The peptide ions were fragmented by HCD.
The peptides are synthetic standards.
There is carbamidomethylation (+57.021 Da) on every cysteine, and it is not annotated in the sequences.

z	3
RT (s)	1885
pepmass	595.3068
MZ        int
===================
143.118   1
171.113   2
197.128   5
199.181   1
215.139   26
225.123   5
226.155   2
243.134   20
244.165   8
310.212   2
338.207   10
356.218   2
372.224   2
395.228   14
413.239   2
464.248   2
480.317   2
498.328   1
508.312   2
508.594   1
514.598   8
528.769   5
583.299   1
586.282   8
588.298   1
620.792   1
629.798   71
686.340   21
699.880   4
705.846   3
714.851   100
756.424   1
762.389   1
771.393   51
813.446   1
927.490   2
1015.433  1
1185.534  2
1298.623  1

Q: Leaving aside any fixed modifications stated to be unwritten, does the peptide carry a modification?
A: No, none.

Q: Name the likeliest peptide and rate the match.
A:
1. ELLGLSDEGGPKSEGAPK (confidence 99%)

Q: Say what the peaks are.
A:
y2: 244.165
y4: 372.224
y6: 588.298
y8: 813.446
y10: 927.490
y10(2+): 464.248
y11(2+): 528.769
y12(2+): 586.282
y13(2+): 629.798
y14(2+): 686.340
y15(2+): 714.851
y16(2+): 771.393
y16(3+): 514.598
b2: 243.134
b3: 356.218
b4: 413.239
y2-H2O: 226.155
y13-H2O(2+): 620.792
y15-H2O(2+): 705.846
y16-H2O(2+): 762.389
b2-H2O: 225.123
b3-H2O: 338.207
b4-H2O: 395.228
b5-H2O: 508.312
a2: 215.139
int. LG-CO: 143.118
int. LG: 171.113